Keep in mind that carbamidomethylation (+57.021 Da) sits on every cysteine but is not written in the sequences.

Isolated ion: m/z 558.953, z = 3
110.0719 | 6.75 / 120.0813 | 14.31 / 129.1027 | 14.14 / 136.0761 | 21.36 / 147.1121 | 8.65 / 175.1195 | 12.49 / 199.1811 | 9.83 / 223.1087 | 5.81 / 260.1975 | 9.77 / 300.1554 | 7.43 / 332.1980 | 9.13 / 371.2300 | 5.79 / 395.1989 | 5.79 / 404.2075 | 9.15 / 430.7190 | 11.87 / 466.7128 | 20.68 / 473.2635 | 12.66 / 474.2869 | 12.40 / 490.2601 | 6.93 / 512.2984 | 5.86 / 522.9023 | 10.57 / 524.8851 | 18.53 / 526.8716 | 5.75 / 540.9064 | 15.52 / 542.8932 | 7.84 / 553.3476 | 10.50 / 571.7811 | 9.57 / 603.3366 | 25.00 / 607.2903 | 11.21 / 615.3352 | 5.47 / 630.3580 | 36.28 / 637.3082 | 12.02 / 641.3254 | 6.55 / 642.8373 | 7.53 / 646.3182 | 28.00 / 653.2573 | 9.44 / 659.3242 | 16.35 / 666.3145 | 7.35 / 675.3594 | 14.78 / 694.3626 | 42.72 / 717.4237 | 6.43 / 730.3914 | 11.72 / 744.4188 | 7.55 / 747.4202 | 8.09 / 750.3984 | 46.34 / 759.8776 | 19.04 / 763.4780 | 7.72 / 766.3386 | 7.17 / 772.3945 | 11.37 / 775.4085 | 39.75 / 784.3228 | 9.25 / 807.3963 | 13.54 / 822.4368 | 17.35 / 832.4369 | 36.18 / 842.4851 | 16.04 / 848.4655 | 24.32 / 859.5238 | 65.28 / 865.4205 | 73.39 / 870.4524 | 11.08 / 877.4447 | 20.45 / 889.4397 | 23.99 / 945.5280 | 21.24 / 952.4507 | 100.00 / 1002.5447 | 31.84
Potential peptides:
1) TVNSLNVSANENREK (60%)
Precursor neutral mass: 1673.837 Da
Ions assigned: 147.1121 y1 +K | 395.1989 y6(2+) | 430.7190 y7(2+) +A | 129.1027 y1-H2O | 571.7811 y10-H2O(2+)

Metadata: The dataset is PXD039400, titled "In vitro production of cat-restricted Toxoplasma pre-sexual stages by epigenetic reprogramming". Species in the dataset: Homo sapiens and Toxoplasma gondii RH. Conditions of this sample: strain: RH AP2XII-1 mAID / AP2XI-2 mAID; material: infected human foreskin fibroblast cells; genotype: AP2XII-1 and AP2XI-2 conditional double knockdown (auxin-inducible degron); treatment: indole-3-acetic acid (AP2 depletion); time: 48 h; medium: DMEM with 10% fetal bovine serum. Proteins were proteolysed with trypsin. The mass spectrometer used for acquisition was Q Exactive HF.